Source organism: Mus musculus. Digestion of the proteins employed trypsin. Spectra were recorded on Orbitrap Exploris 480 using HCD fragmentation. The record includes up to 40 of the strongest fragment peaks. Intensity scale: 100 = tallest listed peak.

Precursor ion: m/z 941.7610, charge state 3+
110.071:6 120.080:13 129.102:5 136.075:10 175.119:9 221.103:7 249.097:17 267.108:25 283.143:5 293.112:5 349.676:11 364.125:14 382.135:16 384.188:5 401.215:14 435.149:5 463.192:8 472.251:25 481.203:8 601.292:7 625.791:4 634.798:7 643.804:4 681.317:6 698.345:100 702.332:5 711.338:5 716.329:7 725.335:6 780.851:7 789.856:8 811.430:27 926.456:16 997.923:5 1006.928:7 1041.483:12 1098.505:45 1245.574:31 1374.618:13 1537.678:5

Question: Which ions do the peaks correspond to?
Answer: 175.12: y1 | 401.22: y3 | 472.25: y4 | 601.29: y5 | 698.35: y6 | 349.68: y6(2+) | 811.43: y7 | 926.46: y8 | 1041.48: y9 | 1098.51: y10 | 1245.57: y11 | 1374.62: y12 | 1537.68: y13 | 267.11: b2 | 382.14: b3 | 481.20: b4 | 643.80: b11(2+) | 725.34: b12(2+) | 789.86: b13(2+) | 1006.93: b17(2+) | 384.19: y3-NH3 | 681.32: y6-NH3 | 249.10: b2-H2O | 364.13: b3-H2O | 463.19: b4-H2O | 634.80: b11-H2O(2+) | 716.33: b12-H2O(2+) | 780.85: b13-H2O(2+) | 997.92: b17-H2O(2+) | 293.11: int(YE) | 435.15: int(FGDD) | 110.07: immonium H | 120.08: immonium F | 136.08: immonium Y

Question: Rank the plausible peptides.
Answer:
1. EHDVKKEDGTFYEFGDDIPEAPER	almost certain, 99%

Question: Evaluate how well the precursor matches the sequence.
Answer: The error is -2.1 ppm relative to the theoretical m/z of 941.7630.